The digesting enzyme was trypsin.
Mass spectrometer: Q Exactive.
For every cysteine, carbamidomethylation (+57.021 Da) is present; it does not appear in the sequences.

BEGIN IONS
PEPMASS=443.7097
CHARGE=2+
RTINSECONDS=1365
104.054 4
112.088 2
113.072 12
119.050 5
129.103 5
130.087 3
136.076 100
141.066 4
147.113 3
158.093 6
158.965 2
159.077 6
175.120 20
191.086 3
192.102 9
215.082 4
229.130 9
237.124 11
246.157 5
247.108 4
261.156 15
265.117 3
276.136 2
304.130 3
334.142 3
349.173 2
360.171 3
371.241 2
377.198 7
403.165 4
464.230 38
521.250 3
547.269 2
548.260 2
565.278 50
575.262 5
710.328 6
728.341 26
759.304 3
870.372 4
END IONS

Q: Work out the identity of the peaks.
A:
* 175.120 = y1
* 246.157 = y2
* 377.198 = y3
* 464.230 = y4
* 565.278 = y5
* 728.341 = y6
* 159.077 = b2
* 158.093 = y1-17
* 229.130 = y2-17
* 360.171 = y3-17
* 547.269 = y5-18
* 710.328 = y6-18
* 141.066 = b2-18
* 304.130 = b3-18
* 237.124 = internal TY-28
* 247.108 = internal TY-18
* 265.117 = internal TY
* 104.054 = immonium M
* 112.088 = immonium R-17
* 136.076 = immonium Y

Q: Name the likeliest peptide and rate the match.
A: GTYTSMAR 99%

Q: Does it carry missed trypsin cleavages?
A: The peptide contains none.